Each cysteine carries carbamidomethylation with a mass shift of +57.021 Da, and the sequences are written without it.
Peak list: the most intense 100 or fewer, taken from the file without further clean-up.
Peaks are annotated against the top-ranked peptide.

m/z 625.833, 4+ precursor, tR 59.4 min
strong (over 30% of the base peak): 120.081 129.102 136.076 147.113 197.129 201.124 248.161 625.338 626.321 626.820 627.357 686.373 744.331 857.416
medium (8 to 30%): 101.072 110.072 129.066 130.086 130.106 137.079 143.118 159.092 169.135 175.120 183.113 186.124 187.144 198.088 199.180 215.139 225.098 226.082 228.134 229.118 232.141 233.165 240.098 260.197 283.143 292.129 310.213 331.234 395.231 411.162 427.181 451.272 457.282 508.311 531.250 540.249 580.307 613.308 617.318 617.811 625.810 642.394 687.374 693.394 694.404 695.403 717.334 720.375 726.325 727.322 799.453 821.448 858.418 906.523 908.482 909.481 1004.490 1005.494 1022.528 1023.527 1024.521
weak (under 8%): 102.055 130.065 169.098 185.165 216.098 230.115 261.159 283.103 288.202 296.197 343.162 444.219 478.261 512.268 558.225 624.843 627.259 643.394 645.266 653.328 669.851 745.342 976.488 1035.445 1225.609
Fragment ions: 147.11 -> y1 +K | 260.20 -> y2 +L | 331.23 -> y3 +A | 686.37 -> y6 +PEE | 799.45 -> y7 +L | 1225.61 -> y11 | 613.31 -> y11^2+ | 669.85 -> y12^2+ +L | 720.38 -> y13^2+ +T | 186.12 -> b2 +GK | 642.39 -> b6 | 129.10 -> y1-H2O | 130.09 -> y1-NH3 | 169.10 -> b2-NH3 | 183.11 -> b4-NH3^2+ | 310.21 -> int. PVI | 427.18 -> int. PEEA | 457.28 -> int. PVIF | 101.07 -> imm(Q) | 102.06 -> imm(E) | 110.07 -> imm(H) | 120.08 -> imm(F) | 136.08 -> imm(Y) | 130.11 -> y1-H2O isotope | 137.08 -> imm(Y) isotope | 643.39 -> b6 isotope | 687.37 -> y6 isotope
Suggested sequence: GKPVIFYQQTLSDSHLPEEALK
Conf.: 99%
Cleavages seen: 10 of 21
Protein match: Centrosome-associated protein ALMS1 (ALMS1, Q8TCU4)
Taxon: Homo sapiens
Precursor neutral mass: 2499.303 Da
Order not shown by the fragments: G1-K2, P3-F6, Y7-Q9, S12-H15, P17-E19

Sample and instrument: The analysed material came from Homo sapiens. The study identifies the protein content of purified human centrosomes. Two independently prepared centrosome fractions were analysed by nanoLC-MS/MS and their protein contents compared. Sample conditions: material: purified centrosomes; extract: centrosome fraction; method: nanoLC-MS/MS, Q Exactive. For digestion, trypsin was used. The peptide ions were fragmented by HCD.